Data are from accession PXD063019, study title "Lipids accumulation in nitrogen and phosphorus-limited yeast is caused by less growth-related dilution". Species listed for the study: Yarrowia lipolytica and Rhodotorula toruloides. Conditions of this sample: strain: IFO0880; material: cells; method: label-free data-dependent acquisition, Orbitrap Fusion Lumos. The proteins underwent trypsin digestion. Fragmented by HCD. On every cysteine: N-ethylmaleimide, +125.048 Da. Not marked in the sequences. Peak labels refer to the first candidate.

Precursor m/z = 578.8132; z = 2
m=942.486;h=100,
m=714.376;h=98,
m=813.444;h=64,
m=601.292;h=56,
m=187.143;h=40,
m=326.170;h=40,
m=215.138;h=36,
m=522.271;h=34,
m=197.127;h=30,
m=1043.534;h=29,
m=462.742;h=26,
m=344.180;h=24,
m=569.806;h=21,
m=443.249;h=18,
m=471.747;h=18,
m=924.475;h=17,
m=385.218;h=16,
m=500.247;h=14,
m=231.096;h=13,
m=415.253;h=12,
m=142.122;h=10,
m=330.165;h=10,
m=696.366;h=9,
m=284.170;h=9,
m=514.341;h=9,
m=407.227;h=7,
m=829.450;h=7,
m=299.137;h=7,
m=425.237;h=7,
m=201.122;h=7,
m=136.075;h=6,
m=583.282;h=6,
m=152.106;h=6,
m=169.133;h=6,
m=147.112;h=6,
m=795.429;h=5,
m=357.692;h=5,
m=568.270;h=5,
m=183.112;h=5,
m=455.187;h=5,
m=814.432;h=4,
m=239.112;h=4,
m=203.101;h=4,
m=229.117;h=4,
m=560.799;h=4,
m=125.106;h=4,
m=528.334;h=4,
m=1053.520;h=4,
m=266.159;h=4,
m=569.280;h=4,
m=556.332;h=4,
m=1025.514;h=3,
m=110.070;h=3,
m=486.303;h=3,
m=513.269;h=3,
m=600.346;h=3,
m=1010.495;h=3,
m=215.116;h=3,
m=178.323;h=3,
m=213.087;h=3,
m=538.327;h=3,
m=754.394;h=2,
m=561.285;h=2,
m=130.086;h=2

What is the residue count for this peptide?
The peptide has 10 residues.

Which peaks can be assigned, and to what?
147.112: y1 +K
284.170: y2 +H
385.218: y3 +T
500.247: y4 +D
601.292: y5 +T
714.376: y6 +L
357.692: y6²⁺
813.444: y7 +V
407.227: y7²⁺
942.486: y8 +E
471.747: y8²⁺
1043.534: y9 +T
522.271: y9²⁺
215.138: b2 +LT
344.180: b3 +E
443.249: b4 +V
556.332: b5 +L
130.086: y1-NH3
266.159: y2-H2O
583.282: y5-H2O
696.366: y6-H2O
795.429: y7-H2O
924.475: y8-H2O
462.742: y8-H2O²⁺
1025.514: y9-H2O
513.269: y9-H2O²⁺
197.127: b2-H2O
326.170: b3-H2O
425.237: b4-H2O
538.327: b5-H2O
754.394: b7-H2O
187.143: a2
415.253: a4
528.334: a5
569.806: precursor-H2O²⁺
201.122: int EV-CO
203.101: int TE-CO
213.087: int TE-H2O
229.117: int EV
231.096: int TE
239.112: int TH
330.165: int TEV
455.187: int TDTH
110.070: imm H

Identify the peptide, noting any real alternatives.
{"LTEVLTDTHK": "99%"}

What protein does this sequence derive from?
eIF-2-alpha kinase activator GCN1 (Rt10032_c01g0019, A0A511K6M4, Rhodotorula toruloides), residues 1588 to 1597 (not unique: other genes encoding it, 2).